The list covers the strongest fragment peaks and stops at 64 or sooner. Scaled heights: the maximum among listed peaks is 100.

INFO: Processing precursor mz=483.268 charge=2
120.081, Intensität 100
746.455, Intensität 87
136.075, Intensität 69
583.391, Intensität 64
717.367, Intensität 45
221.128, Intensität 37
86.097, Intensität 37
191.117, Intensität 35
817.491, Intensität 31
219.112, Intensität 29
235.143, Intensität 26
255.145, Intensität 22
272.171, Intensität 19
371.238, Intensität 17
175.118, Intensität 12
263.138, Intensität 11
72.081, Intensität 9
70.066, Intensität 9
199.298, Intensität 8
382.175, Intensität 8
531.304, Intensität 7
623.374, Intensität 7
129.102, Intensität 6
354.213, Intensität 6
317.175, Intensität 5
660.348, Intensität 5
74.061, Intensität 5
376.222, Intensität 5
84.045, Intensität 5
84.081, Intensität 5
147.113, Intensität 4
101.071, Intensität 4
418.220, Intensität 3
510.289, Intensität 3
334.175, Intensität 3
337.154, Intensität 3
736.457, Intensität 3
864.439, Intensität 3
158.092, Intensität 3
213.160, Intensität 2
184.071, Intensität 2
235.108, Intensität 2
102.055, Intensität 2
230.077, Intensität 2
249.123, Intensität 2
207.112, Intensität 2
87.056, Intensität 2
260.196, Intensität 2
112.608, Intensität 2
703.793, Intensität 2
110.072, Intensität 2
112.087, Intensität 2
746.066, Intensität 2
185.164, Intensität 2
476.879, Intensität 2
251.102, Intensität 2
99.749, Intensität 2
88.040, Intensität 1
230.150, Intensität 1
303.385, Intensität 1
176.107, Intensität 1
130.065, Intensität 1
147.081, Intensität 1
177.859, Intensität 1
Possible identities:
- NDIISYLK, probability 0.98
Mods: none
Intensity explained: 18%
Bond coverage: 5 of 7
Protein: Cytochrome c-like protein (Q15EU2)
Protein's organism: Schistosoma mansoni
Peaks accounted for:
147.113,y1+
260.196,y2+
510.289,y4+
623.374,y5+
736.457,y6+
230.077,b2+
129.102,y1-H2O+
87.056,a1+
84.081,K-NH3 immonium
86.097,L/I immonium
88.040,D immonium
136.075,Y immonium
Probably mixed in: FAYVLVPR (2+, m/z 482.78): y1+ 175.118, b2+ 219.112, y2+ 272.171, y3+ 371.238, b3+ 382.175, y5+ 583.391, y6+ 746.455, y7+ 817.491

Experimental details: Sample: Schistosoma mansoni. Protease for the digest: trypsin. Acquisition instrument: Q Exactive HF.